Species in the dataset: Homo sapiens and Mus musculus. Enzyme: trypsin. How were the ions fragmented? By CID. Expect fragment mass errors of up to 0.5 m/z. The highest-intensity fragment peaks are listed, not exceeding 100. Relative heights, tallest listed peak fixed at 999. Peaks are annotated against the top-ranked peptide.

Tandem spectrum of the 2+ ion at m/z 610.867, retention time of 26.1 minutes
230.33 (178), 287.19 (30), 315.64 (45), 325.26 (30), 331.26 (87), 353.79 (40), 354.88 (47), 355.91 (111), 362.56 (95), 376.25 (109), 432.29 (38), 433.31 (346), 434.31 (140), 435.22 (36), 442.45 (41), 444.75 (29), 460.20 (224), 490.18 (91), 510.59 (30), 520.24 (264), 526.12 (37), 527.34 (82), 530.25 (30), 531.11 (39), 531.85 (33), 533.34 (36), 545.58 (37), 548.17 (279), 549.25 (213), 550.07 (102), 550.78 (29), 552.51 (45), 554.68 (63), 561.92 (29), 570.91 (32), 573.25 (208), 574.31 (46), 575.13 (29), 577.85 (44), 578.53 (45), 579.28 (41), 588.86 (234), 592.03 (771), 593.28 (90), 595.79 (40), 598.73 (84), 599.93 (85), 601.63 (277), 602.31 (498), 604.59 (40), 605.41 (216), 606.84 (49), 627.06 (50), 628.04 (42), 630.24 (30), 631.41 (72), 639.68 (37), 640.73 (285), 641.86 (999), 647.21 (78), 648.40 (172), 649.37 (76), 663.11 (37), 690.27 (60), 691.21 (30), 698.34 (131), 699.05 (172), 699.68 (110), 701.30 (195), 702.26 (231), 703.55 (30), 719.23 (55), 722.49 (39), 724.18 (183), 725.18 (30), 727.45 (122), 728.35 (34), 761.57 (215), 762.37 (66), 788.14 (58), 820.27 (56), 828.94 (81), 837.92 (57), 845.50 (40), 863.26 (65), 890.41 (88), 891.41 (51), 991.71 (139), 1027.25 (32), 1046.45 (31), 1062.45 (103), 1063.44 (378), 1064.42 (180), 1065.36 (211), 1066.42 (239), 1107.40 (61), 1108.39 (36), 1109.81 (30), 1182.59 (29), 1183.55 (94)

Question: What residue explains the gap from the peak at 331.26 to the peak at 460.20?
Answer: Observed difference: 128.94. Matching residue: glutamate (E). Residue mass: 129.04.

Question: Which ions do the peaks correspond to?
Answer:
331.26  b1
376.25  y1
432.29  a2
433.31  y2
434.31  y2 13C
460.20  b2
520.24  y3
573.25  b3
574.31  b3 13C
630.24  y4-H2O
648.40  y4
649.37  y4 13C
701.30  b4
761.57  y5
762.37  y5 13C
845.50  b6
890.41  y6
891.41  y6 13C

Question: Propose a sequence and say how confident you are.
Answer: [TMT6plex]-TELQSGK[TMT6plex] (confidence 0.98)

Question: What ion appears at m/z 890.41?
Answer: The ion at m/z 890.41 is y6, corresponding to the last 6 residues (ELQSGK), charge 1+.

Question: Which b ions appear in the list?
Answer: b1, b2, b3, b4 and b6.

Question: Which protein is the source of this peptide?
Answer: Transcription factor SOX-10 (SOX10, P56693, Homo sapiens), residues 247 to 253; it is shared, with other genes numbering 1.

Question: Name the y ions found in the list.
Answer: y1, y2, y3, y4, y5 and y6.